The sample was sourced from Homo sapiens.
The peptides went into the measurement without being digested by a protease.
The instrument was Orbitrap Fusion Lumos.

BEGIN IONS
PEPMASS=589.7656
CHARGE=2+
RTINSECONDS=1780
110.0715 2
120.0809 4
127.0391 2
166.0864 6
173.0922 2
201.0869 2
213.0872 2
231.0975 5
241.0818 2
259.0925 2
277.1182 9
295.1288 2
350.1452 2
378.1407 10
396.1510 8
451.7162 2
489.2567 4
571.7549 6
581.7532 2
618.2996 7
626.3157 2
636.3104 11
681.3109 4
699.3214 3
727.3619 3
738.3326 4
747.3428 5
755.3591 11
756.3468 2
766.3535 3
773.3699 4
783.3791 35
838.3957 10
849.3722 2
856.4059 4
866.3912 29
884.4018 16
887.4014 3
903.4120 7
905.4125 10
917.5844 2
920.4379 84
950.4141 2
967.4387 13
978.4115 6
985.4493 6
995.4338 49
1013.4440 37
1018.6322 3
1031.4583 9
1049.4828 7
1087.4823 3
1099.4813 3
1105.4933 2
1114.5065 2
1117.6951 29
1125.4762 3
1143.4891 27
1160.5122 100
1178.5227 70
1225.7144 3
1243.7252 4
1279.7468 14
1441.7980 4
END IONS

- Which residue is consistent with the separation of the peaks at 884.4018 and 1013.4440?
  A residue mass of 129.0426, that of glutamate (E), matches the observed gap of 129.0422.

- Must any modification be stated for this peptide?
  Modifications to report: none.

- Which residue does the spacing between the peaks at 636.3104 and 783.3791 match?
  Here the gap is 147.0687, a match for phenylalanine (F) with its residue mass of 147.0684.

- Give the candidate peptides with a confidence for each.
  EEHFRGQEF
ID confidence: confident, 99%

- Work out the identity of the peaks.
  920.4379: y7, 1178.5227: p, 995.4338: b8-H2O, 1013.4440: b8, 783.3791: y6, 866.3912: b7-H2O, 884.4018: b7, 636.3104: y5, 378.1407: b3-H2O, 277.1182: y2-H2O, 396.1510: b3, 903.4120: y7-NH3, 1049.4828: y8, 618.2996: y5-H2O, 985.4493: a8, 166.0864: y1, 231.0975: a2, 120.0809: immonium F, 856.4059: a7, 489.2567: int(FRGQ), 681.3109: b5-H2O, 738.3326: b6-H2O, 766.3535: y6-NH3, 699.3214: b5, 241.0818: b2-H2O, 259.0925: b2, 756.3468: b6, 295.1288: y2, 110.0715: immonium H, 451.7162: y7-H2O^2+